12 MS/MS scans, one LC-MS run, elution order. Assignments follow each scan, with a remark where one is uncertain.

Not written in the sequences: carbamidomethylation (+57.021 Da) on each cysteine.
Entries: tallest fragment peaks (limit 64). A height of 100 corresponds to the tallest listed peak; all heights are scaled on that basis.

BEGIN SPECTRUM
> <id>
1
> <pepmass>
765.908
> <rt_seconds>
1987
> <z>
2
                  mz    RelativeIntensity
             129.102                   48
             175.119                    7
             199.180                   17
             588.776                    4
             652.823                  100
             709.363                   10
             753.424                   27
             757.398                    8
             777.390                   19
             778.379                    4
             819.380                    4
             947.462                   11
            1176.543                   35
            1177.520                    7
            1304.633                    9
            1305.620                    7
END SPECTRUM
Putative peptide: LIKGGDKMQQQER (uncertain, 50%); else LLKGGDKMQQQER (uncertain, 50%)
Mass alone cannot separate the I and L versions.
Explained peaks (first sequence):
* 652.823 = y11^2
* 1176.543 = y10
* 199.180 = a2
* 947.462 = y7
* 709.363 = y12^2
* 1304.633 = y11
* 757.398 = parent-NH3^2
* 175.119 = y1
* 588.776 = y10^2
* 819.380 = y6

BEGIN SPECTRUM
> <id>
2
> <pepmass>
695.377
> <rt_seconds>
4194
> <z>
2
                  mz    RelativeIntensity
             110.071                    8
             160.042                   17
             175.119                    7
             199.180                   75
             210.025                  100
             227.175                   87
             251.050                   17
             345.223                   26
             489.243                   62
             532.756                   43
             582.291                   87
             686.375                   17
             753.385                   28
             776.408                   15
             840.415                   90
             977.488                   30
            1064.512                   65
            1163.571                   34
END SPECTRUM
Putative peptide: LIVSHSGTVGTYR (secure, 99%)
Intensity explained: 78%
Order not fixed by the main ion series: G7-Y12
Explained peaks:
* 840.415 = y8
* 582.291 = y11^2
* 227.175 = b2
* 199.180 = a2
* 1064.512 = y10
* 489.243 = y9^2
* 532.756 = y10^2
* 1163.571 = y11
* 977.488 = y9
* 753.385 = y7
* 686.375 = parent-H2O^2
* 110.071 = immonium H
* 175.119 = y1

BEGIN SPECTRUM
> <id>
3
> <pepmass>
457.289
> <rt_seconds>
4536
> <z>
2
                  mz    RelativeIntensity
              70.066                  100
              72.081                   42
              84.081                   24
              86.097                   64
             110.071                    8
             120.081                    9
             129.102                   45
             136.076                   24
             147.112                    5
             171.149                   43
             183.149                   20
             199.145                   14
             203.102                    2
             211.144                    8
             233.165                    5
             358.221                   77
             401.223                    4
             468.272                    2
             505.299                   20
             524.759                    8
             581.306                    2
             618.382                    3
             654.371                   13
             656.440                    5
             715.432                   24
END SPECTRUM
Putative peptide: VVPIASVTK (secure, 98%)
Intensity explained: 85%
Order not fixed by the main ion series: A5-T8
Explained peaks:
* 70.066 = immonium P
* 358.221 = y7^2
* 86.097 = immonium L/I
* 129.102 = y1-H2O
* 171.149 = a2
* 72.081 = immonium V
* 715.432 = y7
* 84.081 = immonium K-NH3
* 183.149 = PI-CO internal
* 505.299 = y5
* 199.145 = b2
* 211.144 = PI internal
* 147.112 = y1
* 618.382 = y6

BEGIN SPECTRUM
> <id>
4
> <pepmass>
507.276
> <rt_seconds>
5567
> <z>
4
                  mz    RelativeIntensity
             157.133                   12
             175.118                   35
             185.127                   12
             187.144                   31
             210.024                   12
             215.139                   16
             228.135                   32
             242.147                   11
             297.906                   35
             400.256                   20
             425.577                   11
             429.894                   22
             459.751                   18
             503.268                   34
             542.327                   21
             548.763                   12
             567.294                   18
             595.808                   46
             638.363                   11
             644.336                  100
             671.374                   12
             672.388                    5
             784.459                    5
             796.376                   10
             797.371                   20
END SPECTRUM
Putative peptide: ALLQIAEPGQSPQPHQRR (probable, 90%)
Intensity explained: 55%
Order not fixed by the main ion series: A1-L2, L3-E7, P12-R17
Explained peaks:
* 644.336 = y11^2
* 595.808 = y10^2
* 175.118 = y1
* 503.268 = y8^2
* 429.894 = y11^3
* 459.751 = y7^2
* 567.294 = y9^2
* 157.133 = a2
* 185.127 = b2
* 242.147 = LQ internal

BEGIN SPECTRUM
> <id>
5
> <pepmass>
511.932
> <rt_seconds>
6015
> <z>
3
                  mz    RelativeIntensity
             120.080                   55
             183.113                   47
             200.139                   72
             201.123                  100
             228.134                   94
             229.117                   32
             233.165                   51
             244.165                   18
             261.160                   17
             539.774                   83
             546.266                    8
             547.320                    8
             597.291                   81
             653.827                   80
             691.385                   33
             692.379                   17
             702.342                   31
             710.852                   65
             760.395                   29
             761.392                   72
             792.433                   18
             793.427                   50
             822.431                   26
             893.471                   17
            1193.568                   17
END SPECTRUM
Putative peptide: INIDANAMYRQPK (secure, 99%)
Intensity explained: 67%
Order not fixed by the main ion series: A5-N6, Y9-Q11, P12-K13
Explained peaks:
* 201.123 = ID-CO internal
* 228.134 = b2
* 539.774 = y9^2
* 597.291 = y10^2
* 653.827 = y11^2
* 200.139 = a2
* 710.852 = y12^2
* 691.385 = y5
* 229.117 = ID internal
* 702.342 = y12-NH3^2
* 822.431 = y6
* 244.165 = y2
* 1193.568 = y10
* 893.471 = y7

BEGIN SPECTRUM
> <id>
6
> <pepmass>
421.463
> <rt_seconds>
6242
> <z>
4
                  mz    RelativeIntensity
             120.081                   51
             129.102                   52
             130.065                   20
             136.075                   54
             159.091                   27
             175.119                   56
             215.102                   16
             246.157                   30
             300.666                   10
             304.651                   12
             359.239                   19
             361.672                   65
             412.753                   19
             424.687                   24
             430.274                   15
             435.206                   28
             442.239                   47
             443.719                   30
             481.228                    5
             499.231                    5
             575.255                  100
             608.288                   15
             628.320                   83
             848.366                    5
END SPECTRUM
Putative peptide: LMHEHEAIYEAIAR (probable, 90%)
Intensity explained: 26%
Order not fixed by the main ion series: L1-A7, Y9-E10
Explained peaks:
* 175.119 = y1
* 136.075 = immonium Y
* 246.157 = y2
* 424.687 = b7^2
* 359.239 = y3
* 430.274 = y4
* 848.366 = b7
* 481.228 = b8^2

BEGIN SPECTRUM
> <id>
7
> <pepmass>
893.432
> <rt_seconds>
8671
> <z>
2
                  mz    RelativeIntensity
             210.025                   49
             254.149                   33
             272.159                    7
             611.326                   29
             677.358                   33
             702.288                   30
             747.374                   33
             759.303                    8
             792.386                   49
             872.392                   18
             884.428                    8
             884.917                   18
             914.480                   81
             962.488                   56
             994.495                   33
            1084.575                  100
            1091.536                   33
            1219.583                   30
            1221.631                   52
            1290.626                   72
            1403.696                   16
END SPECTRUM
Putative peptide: YENSAHGIGASLTYRF (probable, 85%); else YENSAHGLGASLTYRF (outside chance, 5%)
Mass alone cannot separate the I and L versions.
Intensity explained: 53%
Order not fixed by the main ion series: Y1-E2, N3-A5, G9-F16
Explained peaks (first sequence):
* 1084.575 = y10
* 914.480 = y8
* 1221.631 = y11
* 747.374 = y14^2
* 254.149 = ASL-H2O internal
* 702.288 = b6
* 611.326 = y11^2
* 872.392 = b8
* 884.917 = parent-NH3^2
* 884.428 = parent-H2O^2
* 759.303 = b7
* 272.159 = ASL internal

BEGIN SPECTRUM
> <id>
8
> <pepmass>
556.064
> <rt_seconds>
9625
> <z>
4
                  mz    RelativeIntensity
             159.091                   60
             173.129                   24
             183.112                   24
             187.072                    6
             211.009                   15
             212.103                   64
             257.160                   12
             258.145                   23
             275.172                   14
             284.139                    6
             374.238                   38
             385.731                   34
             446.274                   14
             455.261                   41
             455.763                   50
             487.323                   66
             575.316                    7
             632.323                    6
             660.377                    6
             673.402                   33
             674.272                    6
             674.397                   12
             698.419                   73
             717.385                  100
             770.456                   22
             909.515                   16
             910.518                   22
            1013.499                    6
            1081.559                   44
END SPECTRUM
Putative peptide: ELKPGTVLRIDNDPWLVQK (outside chance, 30%); else ELKPGTVIRIDNDPWLVQK (outside chance, 30%); else EIKPGTVLRIDNDPWLVQK (outside chance, 30%)
Mass alone cannot separate the I and L versions.
Explained peaks (first sequence):
* 717.385 = b13-H2O^2
* 487.323 = y4
* 159.091 = immonium W
* 374.238 = y3
* 385.731 = y6^2
* 673.402 = y5
* 258.145 = y2-NH3
* 770.456 = y6
* 275.172 = y2
* 257.160 = y2-H2O
* 660.377 = y17^3
* 284.139 = PW internal

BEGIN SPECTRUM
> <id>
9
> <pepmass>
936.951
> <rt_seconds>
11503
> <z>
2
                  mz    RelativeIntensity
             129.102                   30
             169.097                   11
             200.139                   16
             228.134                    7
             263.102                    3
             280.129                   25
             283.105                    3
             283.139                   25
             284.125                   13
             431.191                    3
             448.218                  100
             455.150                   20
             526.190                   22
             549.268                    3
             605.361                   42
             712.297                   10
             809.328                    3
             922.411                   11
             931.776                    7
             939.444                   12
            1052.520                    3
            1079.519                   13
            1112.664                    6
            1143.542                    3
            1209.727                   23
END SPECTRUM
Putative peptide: NIGPDEAEIISANTPANF (probable, 90%)
Intensity explained: 54%
Order not fixed by the main ion series: N1-I2, G3-I9, S11-N13, P15-A16, N17-F18
Explained peaks:
* 448.218 = y4
* 283.139 = PAN internal
* 280.129 = y2
* 200.139 = a2
* 939.444 = b9
* 922.411 = b9-NH3
* 169.097 = PA internal
* 228.134 = b2
* 431.191 = y4-NH3
* 1052.520 = b10
* 549.268 = y5
* 263.102 = y2-NH3
* 809.328 = b8-NH3

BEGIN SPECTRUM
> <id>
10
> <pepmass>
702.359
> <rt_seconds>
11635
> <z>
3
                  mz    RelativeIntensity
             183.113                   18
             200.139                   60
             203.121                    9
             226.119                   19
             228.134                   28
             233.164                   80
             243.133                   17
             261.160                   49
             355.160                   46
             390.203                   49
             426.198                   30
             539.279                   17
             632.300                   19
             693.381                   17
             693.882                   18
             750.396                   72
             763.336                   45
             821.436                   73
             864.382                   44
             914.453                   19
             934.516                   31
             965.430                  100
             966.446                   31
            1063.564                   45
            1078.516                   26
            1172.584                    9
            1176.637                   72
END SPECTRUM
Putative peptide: FLEVPQEALITTMQDNQK (probable, 90%)
Intensity explained: 54%
Order not fixed by the main ion series: F1-L2, V4-A8, Q14-K18
Explained peaks:
* 965.430 = y8
* 233.164 = a2
* 390.203 = b3
* 261.160 = b2
* 355.160 = PQE internal
* 763.336 = y6
* 864.382 = y7
* 426.198 = PQEA internal
* 1078.516 = y9
* 226.119 = PQ internal
* 914.453 = b8
* 632.300 = y5
* 243.133 = LE internal
* 539.279 = PQEAL internal

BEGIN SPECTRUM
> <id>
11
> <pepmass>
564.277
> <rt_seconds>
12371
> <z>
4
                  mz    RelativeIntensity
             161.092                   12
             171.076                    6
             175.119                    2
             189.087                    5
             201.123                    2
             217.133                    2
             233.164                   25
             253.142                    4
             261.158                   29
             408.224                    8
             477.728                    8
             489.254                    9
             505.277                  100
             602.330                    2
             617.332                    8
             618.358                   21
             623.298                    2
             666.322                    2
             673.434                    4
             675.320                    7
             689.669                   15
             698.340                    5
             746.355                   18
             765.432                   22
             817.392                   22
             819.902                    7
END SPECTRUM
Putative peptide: STAEDINKALDAAHAAADAWGR (probable, 90%)
Intensity explained: 27%
Order not fixed by the main ion series: S1-T2, A3-K8, A9-A13, A17-D18, A19-G21
Explained peaks:
* 817.392 = y8
* 746.355 = y7
* 161.092 = a2
* 489.254 = y4
* 477.728 = y9^2
* 675.320 = y6
* 171.076 = b2-H2O
* 698.340 = y14^2
* 189.087 = b2
* 175.119 = y1

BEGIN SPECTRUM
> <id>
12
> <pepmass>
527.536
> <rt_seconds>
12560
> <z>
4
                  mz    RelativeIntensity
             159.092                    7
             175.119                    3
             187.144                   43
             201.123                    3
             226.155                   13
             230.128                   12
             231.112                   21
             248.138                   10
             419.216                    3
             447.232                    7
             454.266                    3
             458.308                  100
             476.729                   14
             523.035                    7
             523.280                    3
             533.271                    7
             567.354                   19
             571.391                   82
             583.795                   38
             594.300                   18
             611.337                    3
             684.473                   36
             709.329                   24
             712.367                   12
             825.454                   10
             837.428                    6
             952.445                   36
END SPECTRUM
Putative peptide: QFPKLDLVTIDKDFGGWK (probable, 90%)
Intensity explained: 39%
Order not fixed by the main ion series: Q1-F2, P3-V8, G15-K18
Explained peaks:
* 583.795 = y10^2
* 952.445 = y8
* 709.329 = y6
* 594.300 = y5
* 476.729 = y8^2
* 712.367 = b6-NH3
* 248.138 = a2
* 825.454 = b7-NH3
* 159.092 = immonium W
* 447.232 = y4
* 523.035 = parent-H2O^4
* 533.271 = y9^2
* 837.428 = y7
* 454.266 = PKLD internal
* 419.216 = y7^2
* 611.337 = y16^3
* 523.280 = parent-NH3^4

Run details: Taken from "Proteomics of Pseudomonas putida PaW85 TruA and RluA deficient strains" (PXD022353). Sample origin: Pseudomonas putida KT2440. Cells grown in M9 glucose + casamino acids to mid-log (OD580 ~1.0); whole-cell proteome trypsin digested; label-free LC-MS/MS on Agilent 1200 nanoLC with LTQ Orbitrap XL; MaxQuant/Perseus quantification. Conditions of this sample: strain: PaW85 (KT2440 isogenic); material: whole cells; genotype: truA deletion; medium: M9 glucose + casamino acids; time: mid-log phase. The protease here was trypsin. The instrument used was LTQ Orbitrap XL.